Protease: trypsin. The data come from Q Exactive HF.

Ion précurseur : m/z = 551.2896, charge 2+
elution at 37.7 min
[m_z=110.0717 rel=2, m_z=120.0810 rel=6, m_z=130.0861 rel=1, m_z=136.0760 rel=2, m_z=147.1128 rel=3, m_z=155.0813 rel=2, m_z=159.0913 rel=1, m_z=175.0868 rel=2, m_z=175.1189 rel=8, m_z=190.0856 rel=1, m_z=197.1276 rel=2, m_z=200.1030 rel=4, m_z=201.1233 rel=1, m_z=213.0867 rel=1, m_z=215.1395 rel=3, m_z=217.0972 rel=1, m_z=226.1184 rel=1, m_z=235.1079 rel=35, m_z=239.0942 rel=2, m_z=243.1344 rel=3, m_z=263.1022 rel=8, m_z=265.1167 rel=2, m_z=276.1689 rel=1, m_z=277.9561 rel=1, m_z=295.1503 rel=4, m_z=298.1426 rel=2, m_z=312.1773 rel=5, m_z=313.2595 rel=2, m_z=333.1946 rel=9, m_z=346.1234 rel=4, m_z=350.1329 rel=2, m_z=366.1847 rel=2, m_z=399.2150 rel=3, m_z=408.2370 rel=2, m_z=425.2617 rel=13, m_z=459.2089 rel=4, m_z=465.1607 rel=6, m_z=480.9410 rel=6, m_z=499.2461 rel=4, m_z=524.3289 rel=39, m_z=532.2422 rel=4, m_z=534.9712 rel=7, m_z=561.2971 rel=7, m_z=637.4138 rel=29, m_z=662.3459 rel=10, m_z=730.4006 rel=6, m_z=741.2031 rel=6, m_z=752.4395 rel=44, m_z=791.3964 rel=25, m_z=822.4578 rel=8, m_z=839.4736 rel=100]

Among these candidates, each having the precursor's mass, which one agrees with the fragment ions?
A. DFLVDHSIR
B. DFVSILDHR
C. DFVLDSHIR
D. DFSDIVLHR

Choice D, DFSDIVLHR.

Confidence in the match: 0.99
Assigned peaks: Imm-H 110.0717, Imm-F 120.0810, y1 175.1189, a2 235.1079, b2 263.1022, y2-NH3 295.1503, y2 312.1773, b3 350.1329, y3-NH3 408.2370, y3 425.2617, b4 465.1607, y4 524.3289, y5 637.4138, y6 752.4395, y7 839.4736